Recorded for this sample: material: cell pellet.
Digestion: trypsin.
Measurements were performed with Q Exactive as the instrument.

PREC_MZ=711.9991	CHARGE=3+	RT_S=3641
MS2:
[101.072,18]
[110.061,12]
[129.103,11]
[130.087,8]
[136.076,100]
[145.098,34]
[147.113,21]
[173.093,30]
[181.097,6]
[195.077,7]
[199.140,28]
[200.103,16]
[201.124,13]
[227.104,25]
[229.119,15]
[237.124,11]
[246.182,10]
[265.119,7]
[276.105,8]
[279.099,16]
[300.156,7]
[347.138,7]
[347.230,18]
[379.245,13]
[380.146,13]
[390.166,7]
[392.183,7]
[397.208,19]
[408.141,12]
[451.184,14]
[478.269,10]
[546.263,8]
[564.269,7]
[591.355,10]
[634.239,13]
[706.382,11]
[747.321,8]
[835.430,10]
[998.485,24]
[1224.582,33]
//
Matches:
1. ATYDLAQM(ox)PEYEDLMTVK (prob. 0.99)
Modified residues: oxidation on M8
Chemical formula: C93H144N20O33S2
Calculated mass: 2132.9646 Da
Error: +5.1 ppm
Explained intensity: 84%
Bond coverage: 12 of 17
Protein match: 4-hydroxybutyryl-CoA dehydratase/vinylacetyl-CoA-Delta-isomerase (HMPREF9195_01869, A0AA87NQI7)
Position in protein: 45-62
Stretches of unproven order: A1-T2, Y3-D4, A6-M8, P9-E10
Identified fragments: 147.113 (y1) | 246.182 (y2) | 347.230 (y3) | 478.269 (y4) | 591.355 (y5) | 706.382 (y6) | 835.430 (y7) | 998.485 (y8) | 1224.582 (y10) | 173.093 (b2) | 451.184 (b4) | 564.269 (b5) | 129.103 (y1-H2O) | 130.087 (y1-NH3) | 145.098 (a2) | 200.103 (internal AQ) | 201.124 (internal TV) | 227.104 (internal PE) | 229.119 (internal DL) | 237.124 (internal TY-CO) | 265.119 (internal TY) | 279.099 (internal YD) | 300.156 (internal DLA) | 347.138 (internal AQM(ox)) | 380.146 (internal TYD) | 390.166 (internal PEY) | 392.183 (internal YDL) | 408.141 (internal YED) | 634.239 (internal PEYED) | 747.321 (internal PEYEDL) | 101.072 (imm Q) | 136.076 (imm Y)